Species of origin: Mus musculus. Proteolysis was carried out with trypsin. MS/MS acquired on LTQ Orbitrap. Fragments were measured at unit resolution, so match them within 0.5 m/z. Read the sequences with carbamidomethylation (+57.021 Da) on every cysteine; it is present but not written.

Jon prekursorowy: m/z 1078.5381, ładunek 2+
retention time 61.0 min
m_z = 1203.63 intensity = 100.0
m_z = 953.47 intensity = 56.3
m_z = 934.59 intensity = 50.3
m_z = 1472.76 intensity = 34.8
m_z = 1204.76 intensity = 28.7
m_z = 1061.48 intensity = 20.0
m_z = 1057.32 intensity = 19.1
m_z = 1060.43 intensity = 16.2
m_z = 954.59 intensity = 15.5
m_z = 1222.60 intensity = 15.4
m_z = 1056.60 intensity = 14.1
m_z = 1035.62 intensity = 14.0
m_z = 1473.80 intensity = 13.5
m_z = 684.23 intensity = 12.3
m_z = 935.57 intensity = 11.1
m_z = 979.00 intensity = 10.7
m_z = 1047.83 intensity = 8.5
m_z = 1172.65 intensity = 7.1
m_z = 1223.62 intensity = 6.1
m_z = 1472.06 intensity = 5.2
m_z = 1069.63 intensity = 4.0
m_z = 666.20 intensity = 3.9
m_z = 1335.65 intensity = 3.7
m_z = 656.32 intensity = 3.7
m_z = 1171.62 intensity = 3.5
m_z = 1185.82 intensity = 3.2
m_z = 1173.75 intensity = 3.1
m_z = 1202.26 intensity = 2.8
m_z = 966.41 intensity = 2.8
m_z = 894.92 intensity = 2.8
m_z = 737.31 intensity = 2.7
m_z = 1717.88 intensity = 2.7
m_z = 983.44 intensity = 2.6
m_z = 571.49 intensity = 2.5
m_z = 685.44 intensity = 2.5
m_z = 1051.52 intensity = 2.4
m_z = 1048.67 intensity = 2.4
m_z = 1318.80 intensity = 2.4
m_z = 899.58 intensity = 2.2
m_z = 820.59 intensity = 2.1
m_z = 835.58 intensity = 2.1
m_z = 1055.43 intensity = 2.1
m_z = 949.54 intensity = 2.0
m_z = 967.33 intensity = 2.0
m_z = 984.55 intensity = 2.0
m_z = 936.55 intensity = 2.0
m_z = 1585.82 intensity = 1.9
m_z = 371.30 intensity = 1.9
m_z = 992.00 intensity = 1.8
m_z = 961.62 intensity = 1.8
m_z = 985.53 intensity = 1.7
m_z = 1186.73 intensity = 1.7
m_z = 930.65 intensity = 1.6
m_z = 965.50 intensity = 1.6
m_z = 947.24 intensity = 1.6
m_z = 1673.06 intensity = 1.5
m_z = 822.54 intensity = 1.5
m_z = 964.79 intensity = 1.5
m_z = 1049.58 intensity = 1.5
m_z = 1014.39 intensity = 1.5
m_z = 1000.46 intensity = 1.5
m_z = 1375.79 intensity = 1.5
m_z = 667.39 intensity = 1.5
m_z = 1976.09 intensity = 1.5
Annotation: 1203.63 [y11] | 953.47 [b9] | 934.59 [y8] | 1472.76 [y14] | 1204.76 [y11 13C] | 954.59 [b9 13C] | 1222.60 [b12] | 1473.80 [y14 13C] | 684.23 [b6] | 1223.62 [b12 13C] | 1069.63 [precursor-H2O(2+)] | 656.32 [a6] | 1717.88 [b17-NH3] | 571.49 [b5] | 1318.80 [y12] | 820.59 [b8-H2O] | 1049.58 [y9]
Peptide matches:
- LPLCSLPGDPGDGPQTELQR[Label:13C(6)]	fairly high
Theoretical neutral mass: 2155.0675 Da
Error: -2.7 ppm
Backbone bonds with an ion: 6 of 19
Precursor neutral mass: 2155.062 Da
Order not shown by the fragments: L1-S5, P7-G8, P10-G11, G13-R20